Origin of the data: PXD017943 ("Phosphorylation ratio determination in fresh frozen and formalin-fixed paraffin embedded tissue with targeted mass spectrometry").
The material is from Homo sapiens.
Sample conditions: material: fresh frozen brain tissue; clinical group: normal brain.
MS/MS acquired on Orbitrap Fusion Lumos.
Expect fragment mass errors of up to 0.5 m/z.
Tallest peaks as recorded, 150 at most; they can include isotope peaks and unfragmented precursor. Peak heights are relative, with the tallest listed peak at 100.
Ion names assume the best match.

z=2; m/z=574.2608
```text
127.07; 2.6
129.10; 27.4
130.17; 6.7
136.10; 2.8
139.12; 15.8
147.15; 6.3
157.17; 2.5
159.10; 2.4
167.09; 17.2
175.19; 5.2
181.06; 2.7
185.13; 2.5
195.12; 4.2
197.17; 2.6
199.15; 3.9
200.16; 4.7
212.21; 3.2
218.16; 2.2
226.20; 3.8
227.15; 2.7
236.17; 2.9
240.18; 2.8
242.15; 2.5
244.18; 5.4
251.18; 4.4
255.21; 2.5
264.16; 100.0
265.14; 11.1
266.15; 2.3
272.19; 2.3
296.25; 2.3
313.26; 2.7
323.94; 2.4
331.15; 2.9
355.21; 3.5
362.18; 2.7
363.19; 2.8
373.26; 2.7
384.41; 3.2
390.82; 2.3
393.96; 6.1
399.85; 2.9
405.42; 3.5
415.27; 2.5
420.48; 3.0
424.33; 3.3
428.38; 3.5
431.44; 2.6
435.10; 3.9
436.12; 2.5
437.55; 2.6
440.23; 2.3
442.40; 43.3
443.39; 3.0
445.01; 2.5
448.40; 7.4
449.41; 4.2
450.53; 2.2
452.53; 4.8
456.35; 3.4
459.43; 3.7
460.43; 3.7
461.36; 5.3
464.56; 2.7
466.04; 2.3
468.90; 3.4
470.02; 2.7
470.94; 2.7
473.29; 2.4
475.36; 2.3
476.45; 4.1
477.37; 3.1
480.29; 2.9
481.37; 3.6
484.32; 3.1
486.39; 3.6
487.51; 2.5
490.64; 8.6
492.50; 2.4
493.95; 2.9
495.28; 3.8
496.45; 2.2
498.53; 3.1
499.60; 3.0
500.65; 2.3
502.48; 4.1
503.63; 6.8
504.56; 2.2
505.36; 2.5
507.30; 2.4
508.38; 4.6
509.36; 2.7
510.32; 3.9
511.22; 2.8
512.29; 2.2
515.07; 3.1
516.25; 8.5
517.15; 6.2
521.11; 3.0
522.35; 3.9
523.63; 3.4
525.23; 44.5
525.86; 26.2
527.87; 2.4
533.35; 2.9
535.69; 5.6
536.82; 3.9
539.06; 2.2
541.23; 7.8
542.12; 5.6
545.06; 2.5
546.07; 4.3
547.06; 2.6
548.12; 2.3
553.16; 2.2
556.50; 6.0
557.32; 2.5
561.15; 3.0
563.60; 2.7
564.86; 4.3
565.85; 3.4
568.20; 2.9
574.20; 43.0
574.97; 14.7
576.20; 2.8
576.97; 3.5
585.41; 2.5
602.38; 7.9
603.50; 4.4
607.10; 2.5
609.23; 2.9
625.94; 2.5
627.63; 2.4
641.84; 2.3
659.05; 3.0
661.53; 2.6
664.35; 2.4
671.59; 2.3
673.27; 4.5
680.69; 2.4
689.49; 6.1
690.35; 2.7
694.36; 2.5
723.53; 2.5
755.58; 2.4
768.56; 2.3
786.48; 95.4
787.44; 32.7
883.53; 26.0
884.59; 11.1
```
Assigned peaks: 264.16 = b3-H3PO4 | 786.48 = y7 | 525.23 = p-H3PO4(2+) | 442.40 = y8(2+) | 787.44 = y7 13C | 883.53 = y8 | 167.09 = b2-H3PO4 | 884.59 = y8 13C | 265.14 = b2 | 490.64 = y9(2+) | 602.38 = y5 | 175.19 = y1 | 362.18 = b3 | 505.36 = y4
Suggested sequence: S[+79.9663]PPPSPTTQR [tentative]
Neutral mass: 1146.507 Da